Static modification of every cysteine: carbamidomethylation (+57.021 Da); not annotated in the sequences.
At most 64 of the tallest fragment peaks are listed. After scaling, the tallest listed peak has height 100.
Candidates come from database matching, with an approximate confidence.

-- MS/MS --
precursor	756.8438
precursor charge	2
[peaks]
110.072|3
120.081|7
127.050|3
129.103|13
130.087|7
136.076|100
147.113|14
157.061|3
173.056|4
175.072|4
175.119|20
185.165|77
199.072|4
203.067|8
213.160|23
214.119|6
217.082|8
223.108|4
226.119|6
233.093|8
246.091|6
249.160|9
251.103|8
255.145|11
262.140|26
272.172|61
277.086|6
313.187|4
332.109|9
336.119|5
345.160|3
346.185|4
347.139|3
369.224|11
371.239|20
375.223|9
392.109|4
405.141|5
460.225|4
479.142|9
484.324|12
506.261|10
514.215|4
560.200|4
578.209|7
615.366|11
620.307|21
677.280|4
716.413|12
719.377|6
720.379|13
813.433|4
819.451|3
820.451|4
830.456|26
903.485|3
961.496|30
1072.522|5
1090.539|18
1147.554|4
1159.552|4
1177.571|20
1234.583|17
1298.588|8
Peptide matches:
  GDYSEMNTMLVPR, probability 99%
Mods: none
Molecular formula: C63H101N17O22S2
Monoisotopic mass: 1511.6748 Da
Explained intensity: 65%
Cleavages seen: 11 of 12
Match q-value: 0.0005
Protein: Protein PBDC1 (LOC118276168, A0A2H1WUN4)
Residues whose order the peaks leave open: G1-D2
Peaks accounted for:
- y1, 175.119
- y2, 272.172
- y3, 371.239
- y4, 484.324
- y5, 615.366
- y6, 716.413
- y7, 830.456
- y8, 961.496
- y9, 1090.539
- y10, 1177.571
- b2, 173.056
- b3, 336.119
- y2-NH3, 255.145
- y7-NH3, 813.433
- y9-H2O, 1072.522
- y10-H2O, 1159.552
- b4-H2O, 405.141
- LV-CO internal, 185.165
- SE-H2O internal, 199.072
- LV internal, 213.160
- SE internal, 217.082
- YS-CO internal, 223.108
- YS-H2O internal, 233.093
- MN internal, 246.091
- YS internal, 251.103
- MNT internal, 347.139
- NTML internal, 460.225
- Imm-Y, 136.076

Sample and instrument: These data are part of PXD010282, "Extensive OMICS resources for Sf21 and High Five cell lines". Organisms in this study: Spodoptera frugiperda and Trichoplusia ni. Sample details: strain: Sf21; material: cells; extract: tryptic peptides, high pH reversed-phase prefractionated; method: MaxQuant Andromeda peak list, HCD FTMS. Protease used: trypsin. Fragment m/z values are singly charged equivalents where a charge could be assigned, and as recorded otherwise.